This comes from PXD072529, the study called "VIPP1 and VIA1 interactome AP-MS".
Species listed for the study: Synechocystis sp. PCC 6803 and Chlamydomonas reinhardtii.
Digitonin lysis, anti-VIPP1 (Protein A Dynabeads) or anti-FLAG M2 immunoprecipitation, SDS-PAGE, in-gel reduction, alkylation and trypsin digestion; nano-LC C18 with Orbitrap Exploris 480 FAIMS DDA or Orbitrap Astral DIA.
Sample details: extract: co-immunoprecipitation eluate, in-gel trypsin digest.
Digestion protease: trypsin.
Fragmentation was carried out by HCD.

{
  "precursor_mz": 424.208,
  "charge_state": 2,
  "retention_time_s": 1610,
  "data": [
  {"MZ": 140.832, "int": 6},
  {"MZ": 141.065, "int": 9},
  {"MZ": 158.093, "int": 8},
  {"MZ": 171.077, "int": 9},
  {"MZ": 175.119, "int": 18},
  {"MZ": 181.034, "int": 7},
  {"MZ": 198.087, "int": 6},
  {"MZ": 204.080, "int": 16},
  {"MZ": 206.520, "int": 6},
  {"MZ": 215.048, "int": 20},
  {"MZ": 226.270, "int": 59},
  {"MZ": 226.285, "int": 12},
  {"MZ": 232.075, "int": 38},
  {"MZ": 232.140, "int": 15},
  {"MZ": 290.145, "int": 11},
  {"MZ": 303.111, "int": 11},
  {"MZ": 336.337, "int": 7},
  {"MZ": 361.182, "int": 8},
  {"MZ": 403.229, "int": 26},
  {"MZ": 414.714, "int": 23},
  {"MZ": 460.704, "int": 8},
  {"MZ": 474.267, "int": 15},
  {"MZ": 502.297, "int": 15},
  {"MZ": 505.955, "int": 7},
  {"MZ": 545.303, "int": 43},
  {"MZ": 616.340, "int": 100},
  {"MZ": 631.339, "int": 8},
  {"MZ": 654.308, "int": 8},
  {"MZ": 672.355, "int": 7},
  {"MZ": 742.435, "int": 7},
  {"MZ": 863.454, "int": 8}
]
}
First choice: AC(+57.02)AALEGR
Confidence in the match: 99%
Lower-ranked matches: none
Formula: C33H58N12O12S | Explained intensity: 50% | Bond coverage: 6 of 7 | Protein's organism: Chlamydomonas reinhardtii | Neutral mass: 846.401 Da | Residues whose order the peaks leave open: A1-C2
Labelled peaks: 158.093 [y1-NH3] | 175.119 [y1] | 204.080 [a2] | 232.075 [b2] | 232.140 [y2] | 303.111 [b3] | 361.182 [y3] | 474.267 [y4] | 545.303 [y5] | 616.340 [y6]